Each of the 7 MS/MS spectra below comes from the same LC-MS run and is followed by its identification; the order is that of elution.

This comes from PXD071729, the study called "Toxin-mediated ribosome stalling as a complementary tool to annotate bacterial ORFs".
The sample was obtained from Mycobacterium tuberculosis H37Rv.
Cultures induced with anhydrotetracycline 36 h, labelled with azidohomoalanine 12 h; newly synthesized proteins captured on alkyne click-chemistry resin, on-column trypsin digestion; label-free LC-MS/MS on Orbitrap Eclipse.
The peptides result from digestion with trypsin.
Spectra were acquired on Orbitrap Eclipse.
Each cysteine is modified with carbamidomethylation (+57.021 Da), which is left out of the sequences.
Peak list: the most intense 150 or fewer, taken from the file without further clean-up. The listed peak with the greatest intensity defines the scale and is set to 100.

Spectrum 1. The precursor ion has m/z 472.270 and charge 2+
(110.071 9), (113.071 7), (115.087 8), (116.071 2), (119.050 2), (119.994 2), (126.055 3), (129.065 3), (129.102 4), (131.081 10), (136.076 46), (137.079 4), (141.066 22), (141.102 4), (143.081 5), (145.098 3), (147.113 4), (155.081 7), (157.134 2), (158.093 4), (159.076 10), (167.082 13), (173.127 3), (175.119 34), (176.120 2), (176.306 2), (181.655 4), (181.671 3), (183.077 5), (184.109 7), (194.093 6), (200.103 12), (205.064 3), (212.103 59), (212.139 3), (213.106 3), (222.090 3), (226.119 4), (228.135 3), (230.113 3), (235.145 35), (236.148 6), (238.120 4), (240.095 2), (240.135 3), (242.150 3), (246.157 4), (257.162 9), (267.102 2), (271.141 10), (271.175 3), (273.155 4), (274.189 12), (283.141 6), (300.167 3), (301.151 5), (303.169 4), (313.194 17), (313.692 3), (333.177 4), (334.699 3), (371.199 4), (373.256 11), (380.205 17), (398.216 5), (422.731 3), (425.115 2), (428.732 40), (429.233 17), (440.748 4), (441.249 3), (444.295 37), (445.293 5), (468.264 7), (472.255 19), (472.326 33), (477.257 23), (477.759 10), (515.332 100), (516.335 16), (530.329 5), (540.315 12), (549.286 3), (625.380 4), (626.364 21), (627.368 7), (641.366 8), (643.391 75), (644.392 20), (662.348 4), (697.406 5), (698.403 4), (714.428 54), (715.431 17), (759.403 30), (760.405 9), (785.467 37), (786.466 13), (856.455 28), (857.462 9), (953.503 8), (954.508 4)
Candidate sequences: {"GTAAQAAVVR": "99%"}
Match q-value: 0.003
Labelled peaks: 515.33 [y5], 643.39 [y6], 212.10 [b3-H2O], 714.43 [y7], 785.47 [y8], 444.30 [y4], 175.12 [y1], 141.07 [b2-H2O], 626.36 [y6-NH3], 644.39 [y6 isotope], 715.43 [y7 isotope], 516.34 [y5 isotope], 786.47 [y8 isotope], 274.19 [y2], 200.10 [int AQ], 373.26 [y3], 131.08 [a2], 159.08 [b2], 271.14 [int AAQ], 257.16 [y2-NH3], 115.09 [int AA-CO], 627.37 [y6-NH3 isotope], 283.14 [b4-H2O], 697.41 [y7-NH3], 301.15 [b4], 143.08 [int AA], 158.09 [y1-NH3], 698.40 [y7-NH3 isotope], 273.16 [a4], 230.11 [b3], 213.11 [b3-H2O isotope], 242.15 [int AAV], 176.12 [y1 isotope]

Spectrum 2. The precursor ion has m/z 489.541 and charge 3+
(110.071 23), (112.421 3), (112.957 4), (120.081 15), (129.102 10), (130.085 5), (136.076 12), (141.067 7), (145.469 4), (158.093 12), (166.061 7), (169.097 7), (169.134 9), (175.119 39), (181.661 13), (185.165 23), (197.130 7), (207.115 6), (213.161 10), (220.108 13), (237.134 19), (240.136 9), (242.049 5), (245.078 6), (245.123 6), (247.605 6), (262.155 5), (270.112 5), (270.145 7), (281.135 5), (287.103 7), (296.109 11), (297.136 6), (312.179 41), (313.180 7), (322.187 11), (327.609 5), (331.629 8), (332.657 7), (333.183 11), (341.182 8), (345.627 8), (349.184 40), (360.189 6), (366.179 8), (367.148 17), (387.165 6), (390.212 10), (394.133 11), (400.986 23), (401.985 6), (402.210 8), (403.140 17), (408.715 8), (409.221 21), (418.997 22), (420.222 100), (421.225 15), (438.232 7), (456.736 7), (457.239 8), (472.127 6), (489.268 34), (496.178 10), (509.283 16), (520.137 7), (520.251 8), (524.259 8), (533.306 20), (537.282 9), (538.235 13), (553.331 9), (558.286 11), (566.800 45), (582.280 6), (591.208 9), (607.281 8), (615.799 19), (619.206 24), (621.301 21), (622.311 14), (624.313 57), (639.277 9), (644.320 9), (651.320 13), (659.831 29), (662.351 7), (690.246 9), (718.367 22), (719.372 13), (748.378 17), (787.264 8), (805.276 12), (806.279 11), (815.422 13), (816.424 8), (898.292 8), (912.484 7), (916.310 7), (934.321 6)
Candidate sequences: {"DGHDAVADEIASSR + an aluminium ion in place of three protons (+23.958 Da) (site open)": "90%"}
Labelled peaks: 420.22 [y4], 349.18 [y3], 175.12 [y1], 619.21 [b6], 110.07 [imm H], 533.31 [y5], 403.14 [b8^2], 421.23 [y4 isotope], 805.28 [b8], 158.09 [y1-NH3], 394.13 [b8-H2O^2], 806.28 [b8 isotope], 591.21 [a6], 690.25 [b7], 787.26 [b8-H2O], 402.21 [y4-H2O], 345.63 [b7^2], 916.31 [b9-H2O], 520.14 [b5], 662.35 [y6], 245.12 [y2-NH3], 934.32 [b9], 262.16 [y2]

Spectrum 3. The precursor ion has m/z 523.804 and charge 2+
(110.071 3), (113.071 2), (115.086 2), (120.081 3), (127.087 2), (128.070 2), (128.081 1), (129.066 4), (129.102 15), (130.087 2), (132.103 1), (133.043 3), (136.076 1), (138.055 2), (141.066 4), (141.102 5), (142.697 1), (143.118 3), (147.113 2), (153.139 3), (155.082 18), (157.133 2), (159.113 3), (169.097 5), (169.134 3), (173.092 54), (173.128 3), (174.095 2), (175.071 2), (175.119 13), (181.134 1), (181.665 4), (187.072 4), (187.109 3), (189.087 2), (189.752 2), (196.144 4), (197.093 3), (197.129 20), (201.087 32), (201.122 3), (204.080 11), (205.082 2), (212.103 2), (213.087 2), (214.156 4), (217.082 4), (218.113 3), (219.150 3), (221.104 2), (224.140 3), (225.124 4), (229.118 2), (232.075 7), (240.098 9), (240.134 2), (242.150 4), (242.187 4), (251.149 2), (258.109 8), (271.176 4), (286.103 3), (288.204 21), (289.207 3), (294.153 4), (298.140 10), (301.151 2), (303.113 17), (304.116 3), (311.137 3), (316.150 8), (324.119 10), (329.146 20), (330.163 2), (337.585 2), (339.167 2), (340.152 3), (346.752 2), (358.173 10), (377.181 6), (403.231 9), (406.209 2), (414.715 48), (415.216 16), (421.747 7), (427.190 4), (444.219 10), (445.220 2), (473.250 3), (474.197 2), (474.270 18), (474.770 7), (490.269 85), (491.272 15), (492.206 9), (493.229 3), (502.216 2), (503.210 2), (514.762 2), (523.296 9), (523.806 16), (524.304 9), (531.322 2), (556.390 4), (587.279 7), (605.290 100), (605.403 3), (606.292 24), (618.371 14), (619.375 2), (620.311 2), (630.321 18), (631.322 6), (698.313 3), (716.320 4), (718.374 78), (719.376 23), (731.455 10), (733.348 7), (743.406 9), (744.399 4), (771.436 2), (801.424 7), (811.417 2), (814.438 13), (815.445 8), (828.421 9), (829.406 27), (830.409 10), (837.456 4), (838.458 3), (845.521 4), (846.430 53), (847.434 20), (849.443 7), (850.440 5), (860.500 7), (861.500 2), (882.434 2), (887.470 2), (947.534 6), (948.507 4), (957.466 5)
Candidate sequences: {"VSELKPAFR": "90%"}
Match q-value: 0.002
Labelled peaks: 474.27 [y8^2], 523.81 [precursor^2], 618.37 [y5], 175.12 [y1], 731.46 [y6], 298.14 [b3-H2O], 524.30 [precursor^2 isotope], 316.15 [b3], 860.50 [y7], 421.75 [y7-H2O^2], 474.77 [y8^2 isotope], 947.53 [y8], 169.10 [b2-H2O], 120.08 [imm F], 159.11 [a2], 473.25 [y4-NH3], 187.11 [b2], 619.38 [y5 isotope], 861.50 [y7 isotope]

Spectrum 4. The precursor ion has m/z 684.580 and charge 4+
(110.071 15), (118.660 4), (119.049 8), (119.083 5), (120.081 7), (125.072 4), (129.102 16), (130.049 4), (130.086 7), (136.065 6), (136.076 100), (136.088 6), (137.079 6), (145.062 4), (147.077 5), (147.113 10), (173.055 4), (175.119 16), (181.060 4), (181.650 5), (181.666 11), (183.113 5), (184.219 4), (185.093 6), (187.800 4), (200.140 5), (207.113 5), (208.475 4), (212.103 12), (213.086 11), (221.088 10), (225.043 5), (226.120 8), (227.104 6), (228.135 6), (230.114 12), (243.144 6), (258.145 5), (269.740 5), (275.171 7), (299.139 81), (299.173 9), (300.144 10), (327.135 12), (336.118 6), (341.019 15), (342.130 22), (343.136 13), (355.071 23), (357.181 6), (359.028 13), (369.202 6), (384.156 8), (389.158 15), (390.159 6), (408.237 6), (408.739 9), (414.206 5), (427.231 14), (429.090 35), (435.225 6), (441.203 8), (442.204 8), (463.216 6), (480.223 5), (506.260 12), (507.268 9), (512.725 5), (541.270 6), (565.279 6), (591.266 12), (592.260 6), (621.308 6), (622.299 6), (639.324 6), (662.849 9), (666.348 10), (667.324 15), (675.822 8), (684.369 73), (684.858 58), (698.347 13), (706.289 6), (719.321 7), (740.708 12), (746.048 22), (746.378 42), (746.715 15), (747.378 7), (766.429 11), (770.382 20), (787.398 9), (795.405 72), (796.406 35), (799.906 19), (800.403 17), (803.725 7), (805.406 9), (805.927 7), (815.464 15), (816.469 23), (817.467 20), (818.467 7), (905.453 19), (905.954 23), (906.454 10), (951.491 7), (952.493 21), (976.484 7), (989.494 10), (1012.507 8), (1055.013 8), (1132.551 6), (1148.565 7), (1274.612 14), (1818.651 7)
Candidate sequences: {"YYGDPSNKPNPNLGEVGHPPYYGAK selected as M+1": "90%"}
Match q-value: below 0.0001
Labelled peaks: 136.08 [imm Y], 299.14 [a2], 795.41 [y7], 746.38 [y21^3 isotope], 796.41 [y7 isotope], 905.95 [y17^2 isotope], 746.05 [y21^3], 905.45 [y17^2], 799.91 [y15^2], 800.40 [y15^2 isotope], 129.10 [y1-H2O], 110.07 [imm H], 746.72 [y21^3 2nd isotope], 427.23 [int PSNK], 1274.61 [y12], 698.35 [y6], 327.14 [b2], 147.11 [y1], 906.45 [y17^2 2nd isotope], 300.14 [a2 isotope], 989.49 [y9], 384.16 [b3], 130.09 [y1-NH3], 275.17 [y3], 336.12 [int YGD], 137.08 [imm Y isotope], 258.15 [y3-NH3], 200.14 [y2-H2O]

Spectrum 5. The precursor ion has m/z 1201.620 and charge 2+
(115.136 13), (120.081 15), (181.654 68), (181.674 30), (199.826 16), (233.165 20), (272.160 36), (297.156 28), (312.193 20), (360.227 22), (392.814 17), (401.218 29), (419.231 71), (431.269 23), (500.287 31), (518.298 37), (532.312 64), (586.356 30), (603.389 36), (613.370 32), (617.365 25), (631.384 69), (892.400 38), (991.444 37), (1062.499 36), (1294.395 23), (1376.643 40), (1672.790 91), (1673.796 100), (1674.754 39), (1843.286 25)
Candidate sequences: {"VTGIFLVPAQWQAVCTEQQAR": "90%"}
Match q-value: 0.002
Labelled peaks: 1673.80 [y14 isotope], 1672.79 [y14], 419.23 [int TGIF], 631.38 [b6], 1376.64 [y11], 892.40 [y7], 518.30 [b5], 1062.50 [y9], 603.39 [a6], 272.16 [int TGI], 613.37 [b6-H2O], 500.29 [b5-H2O], 297.16 [int PAQ], 431.27 [int GIFL], 360.23 [int FLV], 120.08 [imm F]

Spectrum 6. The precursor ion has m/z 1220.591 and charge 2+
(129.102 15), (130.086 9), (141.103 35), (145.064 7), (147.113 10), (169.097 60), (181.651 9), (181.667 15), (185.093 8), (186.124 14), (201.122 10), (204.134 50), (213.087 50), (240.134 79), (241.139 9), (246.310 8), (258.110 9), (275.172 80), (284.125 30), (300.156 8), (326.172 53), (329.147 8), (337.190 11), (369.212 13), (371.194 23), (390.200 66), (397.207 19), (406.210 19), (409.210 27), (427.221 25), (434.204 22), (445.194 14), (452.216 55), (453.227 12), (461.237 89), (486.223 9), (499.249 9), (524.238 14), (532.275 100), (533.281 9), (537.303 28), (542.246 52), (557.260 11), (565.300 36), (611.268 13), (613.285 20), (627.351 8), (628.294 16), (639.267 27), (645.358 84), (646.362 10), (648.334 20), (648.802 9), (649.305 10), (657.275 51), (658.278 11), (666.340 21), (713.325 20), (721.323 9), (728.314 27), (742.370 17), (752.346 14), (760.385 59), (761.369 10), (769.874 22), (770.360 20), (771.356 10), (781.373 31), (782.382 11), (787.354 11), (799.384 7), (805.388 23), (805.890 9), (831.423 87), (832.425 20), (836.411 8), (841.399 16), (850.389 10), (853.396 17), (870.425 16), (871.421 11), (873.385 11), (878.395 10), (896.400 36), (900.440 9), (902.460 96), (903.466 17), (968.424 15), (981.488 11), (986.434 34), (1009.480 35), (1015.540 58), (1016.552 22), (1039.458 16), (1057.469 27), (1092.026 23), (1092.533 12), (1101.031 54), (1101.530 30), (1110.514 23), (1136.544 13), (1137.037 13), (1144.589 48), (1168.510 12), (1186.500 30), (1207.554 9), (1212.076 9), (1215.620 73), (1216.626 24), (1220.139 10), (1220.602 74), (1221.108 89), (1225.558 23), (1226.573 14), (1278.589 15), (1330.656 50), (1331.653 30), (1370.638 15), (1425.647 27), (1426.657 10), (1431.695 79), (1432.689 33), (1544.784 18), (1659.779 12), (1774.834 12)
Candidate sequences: {"PAAPDLTDDLTDAELAADLAADAGK": "99%"}
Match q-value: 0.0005
Labelled peaks: 532.28 [y6], 902.46 [y10], 461.24 [y5], 831.42 [y9], 645.36 [y7], 275.17 [y3], 1431.70 [y15], 240.13 [b3], 1215.62 [y13], 390.20 [y4], 169.10 [b2], 760.39 [y8], 1015.54 [y11], 452.22 [b5], 1101.03 [y22^2], 326.17 [int PDL], 542.25 [int PDLTD], 657.28 [int PDLTDD], 1330.66 [y14], 204.13 [y2], 213.09 [int PD], 1144.59 [y12], 896.40 [b9], 565.30 [b6], 1009.48 [b10], 141.10 [a2], 1432.69 [y15 isotope], 781.37 [b8], 1101.53 [y22^2 isotope], 1331.65 [y14 isotope], 284.13 [int APD], 537.30 [a6], 1425.65 [b14], 427.22 [int PDLT], 1216.63 [y13 isotope], 1092.03 [y22-H2O^2], 1225.56 [b12], 371.19 [int LAAD], 434.20 [b5-H2O], 666.34 [b7], 648.33 [b7-H2O], 832.43 [y9 isotope], 397.21 [int APDL], 1544.78 [y16], 742.37 [y8-H2O], 903.47 [y10 isotope], 129.10 [y1-H2O], 1278.59 [b13-H2O], 186.12 [y2-H2O], 445.19 [int DLTD], 1136.54 [y23^2], 1137.04 [y23^2 isotope], 1774.83 [y18], 1092.53 [y22-H2O^2 isotope], 658.28 [int PDLTDD isotope], 782.38 [b8 isotope], 337.19 [b4], 981.49 [a10], 646.36 [y7 isotope], 1426.66 [b14 isotope], 878.40 [b9-H2O], 147.11 [y1], 1212.08 [precursor-NH3^2], 241.14 [b3 isotope], 130.09 [y1-NH3], 533.28 [y6 isotope], 1207.55 [b12-H2O], 258.11 [int AAD], 329.15 [int AADA], 627.35 [y7-H2O], 300.16 [int ADL], 185.09 [int PD-CO]

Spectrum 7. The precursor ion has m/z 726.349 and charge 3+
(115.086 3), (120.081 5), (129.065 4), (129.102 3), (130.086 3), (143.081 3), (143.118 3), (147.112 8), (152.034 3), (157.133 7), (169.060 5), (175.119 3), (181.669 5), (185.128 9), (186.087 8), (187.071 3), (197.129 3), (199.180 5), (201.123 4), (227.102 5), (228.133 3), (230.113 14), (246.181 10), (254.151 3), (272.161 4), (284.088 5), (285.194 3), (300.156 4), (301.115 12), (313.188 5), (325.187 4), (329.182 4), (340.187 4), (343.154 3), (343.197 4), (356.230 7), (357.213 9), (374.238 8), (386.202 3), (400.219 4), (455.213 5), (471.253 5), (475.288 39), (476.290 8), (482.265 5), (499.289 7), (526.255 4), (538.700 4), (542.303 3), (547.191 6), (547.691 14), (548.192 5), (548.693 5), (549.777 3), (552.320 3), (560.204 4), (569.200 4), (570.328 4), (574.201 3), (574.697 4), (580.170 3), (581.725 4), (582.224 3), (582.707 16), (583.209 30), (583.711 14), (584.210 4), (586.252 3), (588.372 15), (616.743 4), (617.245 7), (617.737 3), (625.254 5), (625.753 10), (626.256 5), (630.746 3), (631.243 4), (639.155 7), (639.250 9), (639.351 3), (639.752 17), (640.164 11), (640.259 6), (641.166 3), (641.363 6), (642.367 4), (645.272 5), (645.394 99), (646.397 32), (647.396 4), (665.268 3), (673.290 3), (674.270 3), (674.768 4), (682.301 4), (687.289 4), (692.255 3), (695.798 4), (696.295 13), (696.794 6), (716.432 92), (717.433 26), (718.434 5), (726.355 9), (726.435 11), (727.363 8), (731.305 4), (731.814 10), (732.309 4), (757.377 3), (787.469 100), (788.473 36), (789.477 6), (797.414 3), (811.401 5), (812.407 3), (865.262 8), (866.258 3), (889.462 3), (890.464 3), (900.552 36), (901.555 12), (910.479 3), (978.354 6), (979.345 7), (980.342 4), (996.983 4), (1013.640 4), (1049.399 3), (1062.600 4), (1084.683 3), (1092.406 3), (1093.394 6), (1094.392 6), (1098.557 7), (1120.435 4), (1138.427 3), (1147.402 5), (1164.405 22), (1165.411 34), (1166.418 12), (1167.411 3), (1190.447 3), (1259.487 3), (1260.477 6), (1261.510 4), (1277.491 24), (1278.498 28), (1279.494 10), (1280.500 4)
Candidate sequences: {"GQDLGDPEIDALLAAGITQVK, carrying an iron(III) ion in place of three protons (+52.911 Da) at an undetermined site": "90%"}
Labelled peaks: 787.47 [y8], 645.39 [y6], 716.43 [y7], 475.29 [y4], 788.47 [y8 isotope], 900.55 [y9], 646.40 [y6 isotope], 1278.50 [b12 isotope], 717.43 [y7 isotope], 1277.49 [b12], 1164.41 [b11], 588.37 [y5], 230.11 [int TQ], 901.56 [y9 isotope], 301.12 [b3], 1279.49 [b12 2nd isotope], 246.18 [y2], 185.13 [int AL], 357.21 [y3-NH3], 147.11 [y1], 374.24 [y3], 476.29 [y4 isotope], 865.26 [b8], 186.09 [b2], 157.13 [int AL-CO], 639.16 [b6], 356.23 [y3-H2O], 978.35 [b9], 789.48 [y8 2nd isotope], 1260.48 [b12-NH3], 169.06 [b2-NH3], 284.09 [b3-NH3], 455.21 [int PEID], 718.43 [y7 2nd isotope], 313.19 [int LAAG], 227.10 [int PE], 343.20 [int ITQ], 300.16 [int IDA], 272.16 [int GIT], 329.18 [int TQV], 325.19 [int ITQ-H2O], 129.07 [int AG], 1013.64 [y10], 1280.50 [b12 3rd isotope], 400.22 [int GITQ], 647.40 [y6 2nd isotope], 340.19 [int PEI], 526.26 [int PEIDA], 129.10 [y1-H2O], 866.26 [b8 isotope], 1259.49 [b12-H2O], 1084.68 [y11], 115.09 [int AA-CO], 143.08 [int AA], 254.15 [int GIT-H2O], 228.13 [int QV], 187.07 [int DA], 130.09 [y1-NH3]